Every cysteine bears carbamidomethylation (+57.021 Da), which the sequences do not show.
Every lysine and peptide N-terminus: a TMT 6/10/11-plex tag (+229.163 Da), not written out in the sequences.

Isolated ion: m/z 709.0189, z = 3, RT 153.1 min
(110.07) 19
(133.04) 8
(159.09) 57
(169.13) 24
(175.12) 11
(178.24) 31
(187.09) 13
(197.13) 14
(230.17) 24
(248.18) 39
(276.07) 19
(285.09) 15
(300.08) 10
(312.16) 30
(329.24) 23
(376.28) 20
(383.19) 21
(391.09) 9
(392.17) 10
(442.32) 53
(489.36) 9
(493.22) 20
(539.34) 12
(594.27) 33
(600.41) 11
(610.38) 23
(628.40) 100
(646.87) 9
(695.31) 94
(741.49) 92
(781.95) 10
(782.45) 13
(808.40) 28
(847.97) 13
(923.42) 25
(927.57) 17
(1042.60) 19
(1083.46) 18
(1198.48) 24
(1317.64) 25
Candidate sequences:
1) VLWLWDCDITTTGCR, 0.99
Formula: C91[13C]4H146N23[15N]O27S2
Calculated monoisotopic mass: 2124.0335 Da
Precursor mass error: +0.6 ppm
Explained intensity: 69%
Backbone bonds with an ion: 13 of 14
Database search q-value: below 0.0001
Species: Felis catus
Precursor neutral mass: 2124.035 Da
Residues whose order the peaks leave open: G13-C14
Ions assigned: {"C(cam) immonium": 133.04, "W immonium": 159.09, "y1": 175.12, "whole tag": 230.17, "int. DC": 276.07, "b1": 329.24, "int. DCD": 391.09, "y3": 392.17, "b2": 442.32, "y4": 493.22, "y5": 594.27, "a3": 600.41, "b3": 628.40, "y6": 695.31, "b4": 741.49, "y7": 808.40, "y8": 923.42, "b5": 927.57, "b6": 1042.60, "y9": 1083.46, "y10": 1198.48, "b8": 1317.64}

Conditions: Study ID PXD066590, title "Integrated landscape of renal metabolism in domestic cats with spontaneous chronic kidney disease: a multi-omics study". Sampled organism(s): Felis catus. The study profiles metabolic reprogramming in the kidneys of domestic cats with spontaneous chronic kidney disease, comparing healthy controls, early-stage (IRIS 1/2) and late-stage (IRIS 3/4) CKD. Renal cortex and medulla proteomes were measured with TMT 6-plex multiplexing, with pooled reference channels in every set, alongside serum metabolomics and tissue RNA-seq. Conditions of this sample: material: kidney medulla. Proteolysis was carried out with trypsin. Instrument | Orbitrap Fusion Lumos.